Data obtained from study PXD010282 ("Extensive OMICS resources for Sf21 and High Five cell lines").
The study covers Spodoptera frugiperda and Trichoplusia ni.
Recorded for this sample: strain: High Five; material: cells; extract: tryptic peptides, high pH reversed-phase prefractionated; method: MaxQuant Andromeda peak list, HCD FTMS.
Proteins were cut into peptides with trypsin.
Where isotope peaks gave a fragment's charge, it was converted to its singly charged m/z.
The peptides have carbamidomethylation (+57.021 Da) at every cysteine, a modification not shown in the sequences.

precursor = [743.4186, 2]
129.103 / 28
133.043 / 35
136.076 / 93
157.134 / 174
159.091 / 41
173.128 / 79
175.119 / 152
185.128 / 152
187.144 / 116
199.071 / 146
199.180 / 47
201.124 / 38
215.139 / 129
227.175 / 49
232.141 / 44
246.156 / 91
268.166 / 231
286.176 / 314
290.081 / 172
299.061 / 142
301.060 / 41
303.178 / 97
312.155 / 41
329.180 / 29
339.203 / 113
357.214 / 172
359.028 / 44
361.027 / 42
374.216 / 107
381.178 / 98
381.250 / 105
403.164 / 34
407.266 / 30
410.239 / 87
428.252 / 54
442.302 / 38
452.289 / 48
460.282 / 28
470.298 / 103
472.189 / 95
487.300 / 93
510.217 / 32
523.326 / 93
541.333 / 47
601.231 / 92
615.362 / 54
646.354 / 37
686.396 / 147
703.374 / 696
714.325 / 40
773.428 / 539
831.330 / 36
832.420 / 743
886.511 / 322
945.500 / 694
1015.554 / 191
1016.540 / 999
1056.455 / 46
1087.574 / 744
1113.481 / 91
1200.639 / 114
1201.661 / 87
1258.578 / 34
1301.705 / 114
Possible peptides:
1. AITLAALEGGETIAR - high
PTMs: none | Molecular formula: C64H112N18O22 | Monoisotopic mass: 1484.8199 Da | Mass error: +1.9 ppm | Intensity explained: 62% | Backbone bonds with an ion: 11 of 14 | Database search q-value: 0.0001 | Observed mass: 1484.823 Da | Stretches of unproven order: A1-I2, G10-E11, T12-I13
Fragment assignments: 157.134 is a2; 175.119 is y1; 185.128 is b2; 187.144 is int IT-CO; 215.139 is int IT; 246.156 is y2; 268.166 is b3-H2O; 286.176 is b3; 357.214 is int TLAA; 381.250 is b4-H2O; 442.302 is a5; 452.289 is b5-H2O; 460.282 is y4; 470.298 is b5; 523.326 is b6-H2O; 541.333 is b6; 646.354 is y6; 703.374 is y7; 832.420 is y8; 945.500 is y9; 1016.540 is y10; 1087.574 is y11; 1301.705 is y13